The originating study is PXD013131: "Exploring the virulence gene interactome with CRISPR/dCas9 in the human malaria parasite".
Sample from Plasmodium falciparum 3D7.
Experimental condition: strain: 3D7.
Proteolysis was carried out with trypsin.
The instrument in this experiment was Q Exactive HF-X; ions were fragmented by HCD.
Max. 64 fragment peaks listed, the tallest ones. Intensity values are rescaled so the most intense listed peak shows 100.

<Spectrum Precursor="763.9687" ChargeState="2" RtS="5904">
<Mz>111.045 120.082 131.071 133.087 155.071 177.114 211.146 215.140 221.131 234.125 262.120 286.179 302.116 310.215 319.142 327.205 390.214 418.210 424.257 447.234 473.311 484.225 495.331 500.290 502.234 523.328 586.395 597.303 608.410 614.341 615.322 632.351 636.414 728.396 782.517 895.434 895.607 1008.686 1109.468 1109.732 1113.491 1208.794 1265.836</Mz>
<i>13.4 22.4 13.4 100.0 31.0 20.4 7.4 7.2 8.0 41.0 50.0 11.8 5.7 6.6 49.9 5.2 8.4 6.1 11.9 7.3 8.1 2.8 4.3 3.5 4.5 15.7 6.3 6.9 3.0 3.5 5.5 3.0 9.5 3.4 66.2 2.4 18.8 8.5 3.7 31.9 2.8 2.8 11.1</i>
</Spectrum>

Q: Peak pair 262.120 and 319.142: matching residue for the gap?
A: The step is 57.022; glycine (G) has residue mass 57.021 and matches it.

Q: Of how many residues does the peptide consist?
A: 14 residues long.

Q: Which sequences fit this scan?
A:
1. NFGVTLIPVLNVLK	99%

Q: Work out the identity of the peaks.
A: 120.08 immonium F, 211.15 int IP, 215.14 int TL, 234.13 a2, 262.12 b2, 302.12 b3-NH3, 310.22 int IPV, 319.14 b3, 327.21 int VLN, 390.21 a4, 418.21 b4, 424.26 int PVLN, 473.31 y4, 502.23 b5-NH3, 523.33 int PVLNV, 586.40 y5, 615.32 b6-NH3, 636.41 int PVLNVL, 728.40 b7-NH3, 782.52 y7, 895.61 y8, 1008.69 y9, 1109.73 y10, 1208.79 y11, 1265.84 y12

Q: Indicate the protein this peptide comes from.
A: Glideosome-associated connector (PF3D7_1361800, A0A5K1K8J3), residues 2114 to 2127.

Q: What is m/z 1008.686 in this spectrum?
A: That's y9 at m/z 1008.686, in other words the last 9 residues (LIPVLNVLK), charge 1+.

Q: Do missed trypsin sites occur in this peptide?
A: Zero.